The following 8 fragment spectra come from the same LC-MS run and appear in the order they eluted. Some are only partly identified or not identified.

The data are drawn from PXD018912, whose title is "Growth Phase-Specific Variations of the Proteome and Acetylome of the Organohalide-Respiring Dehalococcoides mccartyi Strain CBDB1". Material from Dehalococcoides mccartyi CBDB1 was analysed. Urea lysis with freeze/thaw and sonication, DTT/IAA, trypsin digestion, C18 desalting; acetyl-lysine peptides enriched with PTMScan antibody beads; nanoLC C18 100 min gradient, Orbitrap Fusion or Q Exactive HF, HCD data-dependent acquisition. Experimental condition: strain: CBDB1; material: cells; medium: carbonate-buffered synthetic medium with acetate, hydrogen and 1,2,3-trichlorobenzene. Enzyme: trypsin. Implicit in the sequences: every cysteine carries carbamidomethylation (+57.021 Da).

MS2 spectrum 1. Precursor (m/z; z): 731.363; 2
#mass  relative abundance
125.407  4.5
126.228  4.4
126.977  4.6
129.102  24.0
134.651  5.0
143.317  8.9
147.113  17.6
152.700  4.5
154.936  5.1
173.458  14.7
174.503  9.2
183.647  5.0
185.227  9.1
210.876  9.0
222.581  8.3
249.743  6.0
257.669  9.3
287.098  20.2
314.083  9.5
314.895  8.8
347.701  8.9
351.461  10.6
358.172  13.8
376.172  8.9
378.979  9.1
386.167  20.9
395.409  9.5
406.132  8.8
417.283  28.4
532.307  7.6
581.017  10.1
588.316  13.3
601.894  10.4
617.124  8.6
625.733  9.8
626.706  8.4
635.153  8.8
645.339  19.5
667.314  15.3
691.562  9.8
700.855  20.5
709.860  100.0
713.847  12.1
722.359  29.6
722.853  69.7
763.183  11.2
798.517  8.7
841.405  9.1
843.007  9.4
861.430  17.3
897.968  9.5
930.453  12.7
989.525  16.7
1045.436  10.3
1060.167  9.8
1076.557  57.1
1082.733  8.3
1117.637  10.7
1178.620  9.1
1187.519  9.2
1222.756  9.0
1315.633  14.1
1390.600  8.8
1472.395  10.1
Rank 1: [+43.0058]-ENVSKEEADAAKK, good
Organism: Dehalococcoides mccartyi
Explained peaks: 722.85 [p-17(2+)]; 1076.56 [y(10)]; 722.36 [p-18(2+)]; 417.28 [y(4)]; 129.10 [y(1)-18]; 386.17 [b(3)]; 287.10 [b(2)]; 645.34 [y(12)(2+)]; 147.11 [y(1)]; 861.43 [y(8)]; 989.53 [y(9)]; 358.17 [a(3)]; 588.32 [y(11)(2+)]; 1045.44 [b(9)]; 1187.52 [b(11)]; 532.31 [y(5)]

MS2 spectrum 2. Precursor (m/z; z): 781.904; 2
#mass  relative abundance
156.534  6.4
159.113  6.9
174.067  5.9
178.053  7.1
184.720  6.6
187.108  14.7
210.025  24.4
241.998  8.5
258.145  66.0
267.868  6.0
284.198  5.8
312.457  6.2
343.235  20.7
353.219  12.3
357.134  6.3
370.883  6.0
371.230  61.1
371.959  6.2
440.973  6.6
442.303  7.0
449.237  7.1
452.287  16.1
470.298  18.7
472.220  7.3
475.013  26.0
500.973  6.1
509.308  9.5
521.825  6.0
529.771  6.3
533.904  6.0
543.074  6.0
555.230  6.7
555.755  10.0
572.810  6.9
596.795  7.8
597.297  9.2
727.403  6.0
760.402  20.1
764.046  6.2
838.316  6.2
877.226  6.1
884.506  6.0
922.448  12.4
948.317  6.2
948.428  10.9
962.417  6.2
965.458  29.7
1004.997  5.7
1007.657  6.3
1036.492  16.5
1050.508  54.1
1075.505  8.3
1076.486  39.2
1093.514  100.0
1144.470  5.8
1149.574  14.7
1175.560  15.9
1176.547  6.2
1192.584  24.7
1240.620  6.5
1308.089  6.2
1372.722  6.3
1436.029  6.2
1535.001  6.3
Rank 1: SVALVGATDK[+43.0058]EGSTGK, speculative
Explained peaks: 1093.51 [y(11)]; 258.15 [b(3)]; 371.23 [b(4)]; 1076.49 [y(11)-17]; 965.46 [y(9)]; 1192.58 [y(12)]; 343.24 [a(4)]; 470.30 [b(5)]; 1036.49 [y(10)]; 452.29 [b(5)-18]; 1175.56 [y(12)-17]; 187.11 [b(2)]; 353.22 [b(4)-18]; 948.43 [y(9)-17]; 509.31 [b(6)-18]; 597.30 [y(12)(2+) 13C]; 1075.51 [y(11)-18]; 596.80 [y(12)(2+)]; 449.24 [y(5)]; 442.30 [a(5)]; 159.11 [a(2)]; 1240.62 [b(13)-18]; 284.20 [int. VAL]

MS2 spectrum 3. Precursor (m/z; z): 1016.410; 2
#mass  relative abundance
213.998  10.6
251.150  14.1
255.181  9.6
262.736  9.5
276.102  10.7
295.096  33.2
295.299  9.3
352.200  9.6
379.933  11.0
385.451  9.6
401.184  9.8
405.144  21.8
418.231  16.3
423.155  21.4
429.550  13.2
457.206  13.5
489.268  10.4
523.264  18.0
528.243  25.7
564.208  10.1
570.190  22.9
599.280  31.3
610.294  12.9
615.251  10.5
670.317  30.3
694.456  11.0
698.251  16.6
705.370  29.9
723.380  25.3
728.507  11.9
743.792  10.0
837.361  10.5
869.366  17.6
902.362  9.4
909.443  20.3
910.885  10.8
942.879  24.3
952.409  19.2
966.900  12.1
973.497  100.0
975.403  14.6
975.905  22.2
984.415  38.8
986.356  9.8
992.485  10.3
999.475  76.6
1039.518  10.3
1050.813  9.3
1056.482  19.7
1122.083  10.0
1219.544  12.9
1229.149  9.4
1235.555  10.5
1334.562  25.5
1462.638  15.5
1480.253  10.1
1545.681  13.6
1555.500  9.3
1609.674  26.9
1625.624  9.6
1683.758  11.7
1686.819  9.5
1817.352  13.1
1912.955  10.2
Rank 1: IHTGNSIGEM[+15.9949]YDQM[+31.9898]QME, tentative / IHTGNSIGEM[+15.9949]YDQMQM[+31.9898]E, tentative
Organism: Dehalococcoides mccartyi
Explained peaks under the best match: 984.42 [p-64(2+)]; 705.37 [b(7)-18]; 1334.56 [b(12)]; 723.38 [b(7)]; 942.88 [b(16)(2+)]; 570.19 [y(4)]; 909.44 [b(9)]; 1056.48 [b(10)]; 523.26 [b(5)]; 698.25 [y(5)]; 1462.64 [b(13)]; 251.15 [b(2)]; 1219.54 [b(11)]; 610.29 [b(6)]; 992.49 [b(10)-64]; 352.20 [b(3)]

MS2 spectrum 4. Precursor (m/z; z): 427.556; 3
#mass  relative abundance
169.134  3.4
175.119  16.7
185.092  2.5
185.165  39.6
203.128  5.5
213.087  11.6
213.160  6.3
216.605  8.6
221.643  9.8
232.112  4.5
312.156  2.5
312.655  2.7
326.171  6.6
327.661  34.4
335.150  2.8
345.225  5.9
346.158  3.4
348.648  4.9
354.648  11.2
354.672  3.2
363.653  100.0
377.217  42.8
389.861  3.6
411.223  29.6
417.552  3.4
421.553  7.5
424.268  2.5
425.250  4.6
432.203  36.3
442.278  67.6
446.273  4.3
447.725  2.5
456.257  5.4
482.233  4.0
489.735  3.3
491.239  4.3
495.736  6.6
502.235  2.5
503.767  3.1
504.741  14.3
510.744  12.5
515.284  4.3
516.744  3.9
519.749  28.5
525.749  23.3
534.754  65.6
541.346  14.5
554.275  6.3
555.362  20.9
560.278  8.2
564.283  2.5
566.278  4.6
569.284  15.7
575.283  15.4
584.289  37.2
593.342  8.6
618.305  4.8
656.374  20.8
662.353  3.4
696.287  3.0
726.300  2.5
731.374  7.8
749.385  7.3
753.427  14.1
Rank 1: KGEISFSVPCR isolated at M+1, fair
Explained peaks: 432.20 [y(3)]; 411.22 [b(4)-17]; 175.12 [y(1)]; 216.61 [y(3)(2+)]; 731.37 [b(7)-18]; 749.39 [b(7)]; 618.31 [y(5)]; 515.28 [b(5)]; 662.35 [b(6)]; 335.15 [y(2)]

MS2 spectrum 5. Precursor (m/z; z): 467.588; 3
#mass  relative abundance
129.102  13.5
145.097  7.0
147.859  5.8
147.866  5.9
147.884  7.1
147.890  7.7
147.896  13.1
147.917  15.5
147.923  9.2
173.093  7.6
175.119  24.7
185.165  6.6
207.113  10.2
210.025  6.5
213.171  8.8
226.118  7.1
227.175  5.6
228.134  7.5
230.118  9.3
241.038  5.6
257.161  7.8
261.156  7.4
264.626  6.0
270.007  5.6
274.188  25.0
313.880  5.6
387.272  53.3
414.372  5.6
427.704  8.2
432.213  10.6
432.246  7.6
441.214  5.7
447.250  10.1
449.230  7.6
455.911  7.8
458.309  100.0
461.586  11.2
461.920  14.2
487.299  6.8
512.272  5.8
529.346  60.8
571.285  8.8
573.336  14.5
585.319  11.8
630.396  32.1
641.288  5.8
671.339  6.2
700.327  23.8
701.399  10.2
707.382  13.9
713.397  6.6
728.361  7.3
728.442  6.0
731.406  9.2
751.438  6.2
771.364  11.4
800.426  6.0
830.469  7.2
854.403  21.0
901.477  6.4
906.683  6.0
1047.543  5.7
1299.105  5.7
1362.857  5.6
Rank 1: [+43.0058]-GLNKDEATAAIVR, fair / GLNK[+43.0058]DEATAAIVR, speculative
Organism: Dehalococcoides mccartyi
Explained peaks under the best match: 458.31 [y(4)]; 529.35 [y(5)]; 387.27 [y(3)]; 630.40 [y(6)]; 274.19 [y(2)]; 175.12 [y(1)]; 700.33 [b(6)]; 854.40 [b(8)-18]; 461.92 [p-18(3+) 13C]; 585.32 [y(11)-18(2+)]; 771.36 [b(7)]; 461.59 [p-18(3+)]; 571.29 [b(5)]; 427.70 [b(8)-18(2+)]; 257.16 [y(2)-17]; 173.09 [int. AT]; 228.13 [int. LN]; 830.47 [y(8)]; 145.10 [int. AT-28]

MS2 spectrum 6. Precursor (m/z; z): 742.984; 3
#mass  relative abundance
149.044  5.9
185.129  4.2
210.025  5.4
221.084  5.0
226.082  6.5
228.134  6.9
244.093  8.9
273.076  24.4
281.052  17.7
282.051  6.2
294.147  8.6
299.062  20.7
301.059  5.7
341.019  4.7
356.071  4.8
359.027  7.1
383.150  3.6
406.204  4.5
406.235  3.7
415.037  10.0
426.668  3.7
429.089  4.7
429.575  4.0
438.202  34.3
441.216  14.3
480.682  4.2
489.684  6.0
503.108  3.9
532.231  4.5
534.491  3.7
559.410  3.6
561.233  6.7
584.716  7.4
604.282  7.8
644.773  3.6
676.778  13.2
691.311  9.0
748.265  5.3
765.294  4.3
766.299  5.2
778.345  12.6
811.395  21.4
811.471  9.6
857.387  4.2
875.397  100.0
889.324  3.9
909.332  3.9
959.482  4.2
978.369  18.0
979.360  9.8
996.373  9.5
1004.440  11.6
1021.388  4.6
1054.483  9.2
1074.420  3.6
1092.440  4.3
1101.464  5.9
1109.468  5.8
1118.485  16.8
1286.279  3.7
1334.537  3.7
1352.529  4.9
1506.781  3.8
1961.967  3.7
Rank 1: LAMDNGM[+31.9898]SGSLNEPSSYFM[+15.9949]K, fair / LAM[+31.9898]DNGMSGSLNEPSSYFM[+15.9949]K, speculative
Organism: Dehalococcoides mccartyi
Explained peaks under the best match: 875.40 [y(7)]; 438.20 [y(7)(2+)]; 811.40 [y(7)-64]; 978.37 [b(10)-18]; 1118.49 [y(9)]; 441.22 [y(3)]; 778.35 [y(6)]; 1004.44 [y(8)]; 979.36 [b(10)-17]; 996.37 [b(10)]; 1054.48 [y(9)-64]; 691.31 [y(5)]; 244.09 [int. NE]; 294.15 [y(2)]; 604.28 [y(4)]; 228.13 [int. LN]; 226.08 [int. NE-18]; 1101.46 [y(9)-17]; 1109.47 [b(11)]; 748.27 [b(7)-17]; 1352.53 [b(13)]; 406.20 [y(7)-64(2+)]; 1092.44 [b(11)-17]; 765.29 [b(7)]; 185.13 [b(2)]; 857.39 [y(7)-18]; 909.33 [b(9)]; 1334.54 [b(13)-18]

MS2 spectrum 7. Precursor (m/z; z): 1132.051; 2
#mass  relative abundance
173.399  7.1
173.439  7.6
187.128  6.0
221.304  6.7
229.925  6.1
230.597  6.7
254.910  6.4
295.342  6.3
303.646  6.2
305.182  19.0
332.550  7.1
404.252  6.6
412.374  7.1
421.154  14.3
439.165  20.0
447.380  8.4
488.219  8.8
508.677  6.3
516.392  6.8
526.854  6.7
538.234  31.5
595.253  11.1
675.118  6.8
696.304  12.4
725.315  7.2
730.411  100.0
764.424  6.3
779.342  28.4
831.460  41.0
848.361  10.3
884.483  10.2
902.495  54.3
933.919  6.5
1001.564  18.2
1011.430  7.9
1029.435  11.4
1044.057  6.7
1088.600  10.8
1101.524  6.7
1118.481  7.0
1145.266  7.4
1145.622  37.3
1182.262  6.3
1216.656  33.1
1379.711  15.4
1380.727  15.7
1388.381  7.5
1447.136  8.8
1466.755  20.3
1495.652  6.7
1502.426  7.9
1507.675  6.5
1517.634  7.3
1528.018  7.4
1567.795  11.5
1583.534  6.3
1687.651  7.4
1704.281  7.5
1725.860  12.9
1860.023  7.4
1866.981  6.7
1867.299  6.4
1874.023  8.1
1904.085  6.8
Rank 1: [+43.0058]-FTM[+15.9949]VGTTSYAGSVATPGTAVGTK, good
Organism: Dehalococcoides mccartyi
Explained peaks: 730.41 [y(8)]; 902.50 [y(10)]; 831.46 [y(9)]; 1145.62 [y(13)]; 1216.66 [y(14)]; 538.23 [b(4)]; 779.34 [b(7)-18]; 1466.76 [y(16)]; 439.17 [b(3)]; 305.18 [y(3)]; 1001.56 [y(11)]; 1380.73 [y(15) 13C]; 1379.71 [y(15)]; 421.15 [b(3)-18]; 1725.86 [y(19)]; 696.30 [b(6)]; 1567.80 [y(17)]; 1029.44 [b(9)-18]; 595.25 [b(5)]; 1088.60 [y(12)]; 884.48 [y(10)-18]; 1118.48 [b(10)]; 404.25 [y(4)]

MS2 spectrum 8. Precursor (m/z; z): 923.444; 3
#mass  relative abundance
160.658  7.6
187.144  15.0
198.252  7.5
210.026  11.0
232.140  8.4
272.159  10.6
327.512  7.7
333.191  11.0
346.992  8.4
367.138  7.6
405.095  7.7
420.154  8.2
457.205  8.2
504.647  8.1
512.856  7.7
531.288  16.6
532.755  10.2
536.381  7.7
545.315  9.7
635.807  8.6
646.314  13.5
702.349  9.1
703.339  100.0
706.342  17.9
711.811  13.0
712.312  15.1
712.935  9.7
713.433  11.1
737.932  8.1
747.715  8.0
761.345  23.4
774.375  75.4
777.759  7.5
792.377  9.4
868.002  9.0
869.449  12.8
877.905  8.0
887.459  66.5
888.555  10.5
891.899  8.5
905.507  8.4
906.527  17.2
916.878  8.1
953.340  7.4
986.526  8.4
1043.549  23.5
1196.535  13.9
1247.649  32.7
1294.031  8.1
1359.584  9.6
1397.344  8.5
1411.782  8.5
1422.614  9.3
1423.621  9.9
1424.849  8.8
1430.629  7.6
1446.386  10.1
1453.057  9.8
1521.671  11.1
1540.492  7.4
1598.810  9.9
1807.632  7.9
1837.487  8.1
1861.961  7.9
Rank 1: TLGYDGVGSDASANNVGFGVLAGN[+0.9840]GELGR, good
Organism: Dehalococcoides mccartyi
Explained peaks: 703.34 [y(7)]; 774.38 [y(8)]; 887.46 [y(9)]; 1247.65 [y(13)]; 1043.55 [y(11)]; 706.34 [b(7)]; 531.29 [y(5)]; 187.14 [a(2)]; 646.31 [y(6)]; 869.45 [y(9)-18]; 1521.67 [b(16)]; 272.16 [b(3)]; 1423.62 [b(15) 13C]; 1422.61 [b(15)]; 986.53 [y(10)]; 232.14 [y(2)]